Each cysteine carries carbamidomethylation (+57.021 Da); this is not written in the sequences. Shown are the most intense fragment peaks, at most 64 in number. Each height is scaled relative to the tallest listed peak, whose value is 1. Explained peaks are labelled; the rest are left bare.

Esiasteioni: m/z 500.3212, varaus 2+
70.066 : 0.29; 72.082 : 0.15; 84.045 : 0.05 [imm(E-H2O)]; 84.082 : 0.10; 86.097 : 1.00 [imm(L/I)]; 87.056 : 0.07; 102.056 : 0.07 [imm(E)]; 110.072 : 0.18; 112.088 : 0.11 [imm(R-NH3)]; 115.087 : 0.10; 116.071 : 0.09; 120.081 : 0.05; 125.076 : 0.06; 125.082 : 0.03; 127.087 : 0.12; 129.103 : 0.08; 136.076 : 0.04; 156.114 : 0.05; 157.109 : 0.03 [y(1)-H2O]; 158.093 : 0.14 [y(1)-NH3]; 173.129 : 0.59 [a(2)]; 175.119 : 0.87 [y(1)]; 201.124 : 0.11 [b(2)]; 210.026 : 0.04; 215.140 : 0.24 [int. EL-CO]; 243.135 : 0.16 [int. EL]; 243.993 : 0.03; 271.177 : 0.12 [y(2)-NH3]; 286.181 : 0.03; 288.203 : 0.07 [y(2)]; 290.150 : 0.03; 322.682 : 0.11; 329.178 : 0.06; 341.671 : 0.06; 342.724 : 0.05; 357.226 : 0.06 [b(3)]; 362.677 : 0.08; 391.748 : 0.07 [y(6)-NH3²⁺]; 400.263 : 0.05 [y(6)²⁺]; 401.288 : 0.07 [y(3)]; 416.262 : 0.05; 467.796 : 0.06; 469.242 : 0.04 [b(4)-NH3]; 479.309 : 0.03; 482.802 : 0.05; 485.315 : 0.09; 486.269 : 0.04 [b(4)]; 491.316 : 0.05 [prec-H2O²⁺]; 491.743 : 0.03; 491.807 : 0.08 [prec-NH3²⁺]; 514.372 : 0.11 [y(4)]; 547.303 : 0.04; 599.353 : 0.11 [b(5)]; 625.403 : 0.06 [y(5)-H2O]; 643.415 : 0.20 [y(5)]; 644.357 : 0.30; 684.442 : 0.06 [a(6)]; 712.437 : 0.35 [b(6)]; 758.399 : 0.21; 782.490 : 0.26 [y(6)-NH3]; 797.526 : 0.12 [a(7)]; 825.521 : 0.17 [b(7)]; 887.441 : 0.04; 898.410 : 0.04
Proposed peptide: SIRELLIR (0.99)
Molecular formula: C44H82N14O12; Theoretical neutral mass: 998.6237 Da; Precursor error: +4.2 ppm; Protein's organism: Candidatus Nitrospira; Precursor neutral mass: 998.628 Da

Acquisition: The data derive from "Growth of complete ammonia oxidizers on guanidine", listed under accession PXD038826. Sample: Candidatus Nitrospira inopinata. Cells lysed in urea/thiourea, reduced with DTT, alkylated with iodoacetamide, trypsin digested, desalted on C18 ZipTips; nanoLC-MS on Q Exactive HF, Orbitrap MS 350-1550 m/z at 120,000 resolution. Digested with trypsin. Fragment spectra were generated by HCD and measured on Q Exactive HF.